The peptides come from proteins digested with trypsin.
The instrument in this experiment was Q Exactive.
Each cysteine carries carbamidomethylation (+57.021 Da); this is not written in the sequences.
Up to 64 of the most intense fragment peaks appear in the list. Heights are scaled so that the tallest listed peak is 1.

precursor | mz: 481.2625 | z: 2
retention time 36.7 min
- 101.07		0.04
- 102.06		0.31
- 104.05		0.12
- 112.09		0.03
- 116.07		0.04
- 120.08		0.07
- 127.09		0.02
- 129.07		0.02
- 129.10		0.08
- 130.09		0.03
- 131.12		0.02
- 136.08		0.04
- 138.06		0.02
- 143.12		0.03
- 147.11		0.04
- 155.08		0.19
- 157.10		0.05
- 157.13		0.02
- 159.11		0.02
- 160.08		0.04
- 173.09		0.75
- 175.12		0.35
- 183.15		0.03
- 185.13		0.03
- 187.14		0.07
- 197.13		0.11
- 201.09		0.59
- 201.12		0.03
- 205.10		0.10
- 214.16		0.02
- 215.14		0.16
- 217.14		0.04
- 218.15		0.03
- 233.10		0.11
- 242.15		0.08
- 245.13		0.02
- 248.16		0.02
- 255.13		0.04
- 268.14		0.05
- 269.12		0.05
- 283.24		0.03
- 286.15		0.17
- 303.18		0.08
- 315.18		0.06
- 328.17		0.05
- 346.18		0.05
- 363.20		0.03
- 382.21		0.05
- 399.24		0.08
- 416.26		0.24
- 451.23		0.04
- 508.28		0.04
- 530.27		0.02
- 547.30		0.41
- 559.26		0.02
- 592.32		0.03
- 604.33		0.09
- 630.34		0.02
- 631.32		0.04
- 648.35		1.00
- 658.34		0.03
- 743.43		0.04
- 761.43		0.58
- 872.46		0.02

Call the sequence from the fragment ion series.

The precursor appears at m/z 481.2625 with charge 2+; its neutral mass is 960.510 Da.

y ions in order from the C-terminus, measured from water plus a proton (19.018):
y1 175.12: +156.10 = R
y2 303.18: +128.06 = Q
y3 416.26: +113.08 = L/I
y4 547.30: +131.04 = M
y5 648.35: +101.05 = T
y6 761.43: +113.08 = L/I
Subtracting the last y ion from MH+: 200.09 = a gap consistent with A + E

Together the steps give {200.09}LTMLQR, with each open stretch written as its mass. I and L are not distinguished.

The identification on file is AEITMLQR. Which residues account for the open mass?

200.09 Da is AE, whose residues add up to 200.080.
Calculated mass 960.506 Da; observed 960.510 Da.

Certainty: 99%
Peaks accounted for: 175.12 = y1 | 303.18 = y2 | 416.26 = y3 | 547.30 = y4 | 648.35 = y5 | 761.43 = y6 | 201.09 = b2 | 286.15 = y2-NH3 | 399.24 = y3-NH3 | 530.27 = y4-NH3 | 630.34 = y5-H2O | 631.32 = y5-NH3 | 743.43 = y6-H2O | 872.46 = y7-H2O | 173.09 = a2 | 187.14 = internal IT-CO | 197.13 = internal IT-H2O | 205.10 = internal TM-CO | 214.16 = internal LQ-CO | 215.14 = internal IT | 217.14 = internal ML-CO | 233.10 = internal TM | 242.15 = internal LQ | 245.13 = internal ML | 328.17 = internal ITM-H2O | 346.18 = internal ITM | 101.07 = Imm-Q | 102.06 = Imm-E | 104.05 = Imm-M | 112.09 = Imm-R-NH3